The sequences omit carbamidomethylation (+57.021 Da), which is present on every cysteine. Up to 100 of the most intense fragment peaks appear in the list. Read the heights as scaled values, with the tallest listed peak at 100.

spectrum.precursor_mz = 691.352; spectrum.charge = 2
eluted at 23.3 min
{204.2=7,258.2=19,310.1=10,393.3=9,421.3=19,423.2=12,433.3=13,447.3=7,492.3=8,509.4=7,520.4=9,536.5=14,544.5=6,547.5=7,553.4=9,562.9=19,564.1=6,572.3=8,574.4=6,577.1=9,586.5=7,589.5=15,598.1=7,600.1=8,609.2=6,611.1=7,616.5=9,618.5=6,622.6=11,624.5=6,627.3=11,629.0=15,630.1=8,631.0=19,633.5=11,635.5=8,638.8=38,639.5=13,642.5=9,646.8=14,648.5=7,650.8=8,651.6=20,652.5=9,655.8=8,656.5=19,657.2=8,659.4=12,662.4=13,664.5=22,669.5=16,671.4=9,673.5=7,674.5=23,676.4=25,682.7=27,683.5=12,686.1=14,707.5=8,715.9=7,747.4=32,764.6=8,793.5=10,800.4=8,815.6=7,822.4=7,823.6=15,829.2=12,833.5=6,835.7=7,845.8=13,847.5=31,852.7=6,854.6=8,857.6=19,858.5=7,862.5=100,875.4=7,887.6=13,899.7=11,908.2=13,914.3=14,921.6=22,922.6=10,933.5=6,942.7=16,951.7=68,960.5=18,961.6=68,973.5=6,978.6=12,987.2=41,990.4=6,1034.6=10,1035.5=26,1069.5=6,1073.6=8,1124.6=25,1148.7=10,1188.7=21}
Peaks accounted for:
y2	204.2
b3	258.2
a4	393.3
b4	421.3
y4	433.3
a5	492.3
b5	520.4
y11^2	562.9
y6-NH3	572.3
y6	589.5
y7-NH3	659.4
y7	676.4
precursor-H2O^2	682.7
y8	747.4
a9	822.4
y9	862.5
y10	961.6
y11	1124.6
Possible peptides:
  AGEYVDASGVTKGK | 99%
Intensity explained: 29% | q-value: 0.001 | Measured neutral mass: 1380.689 Da | Residues the ladder does not order: A1-E3, G9-V10, T11-K12, G13-K14

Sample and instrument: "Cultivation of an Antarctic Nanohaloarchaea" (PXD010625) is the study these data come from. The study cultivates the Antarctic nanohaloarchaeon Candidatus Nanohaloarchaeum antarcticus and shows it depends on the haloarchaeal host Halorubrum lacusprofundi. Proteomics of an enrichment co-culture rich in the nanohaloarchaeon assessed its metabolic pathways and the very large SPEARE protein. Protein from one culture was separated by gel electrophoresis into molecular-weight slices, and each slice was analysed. Conditions of this sample: run type: fraction series; organism: Candidatus Nanohaloarchaeum antarcticus with Halorubrum lacusprofundi (enrichment co-culture); material: cells (whole cell protein extract); extract: SDS-PAGE gel slice, in-gel trypsin digest; fraction: gel slice below 52 kDa. Enzyme used for proteolysis: trypsin. The mass spectrometer used for acquisition was Orbitrap Fusion Lumos. Fragment tolerance: 0.5 m/z.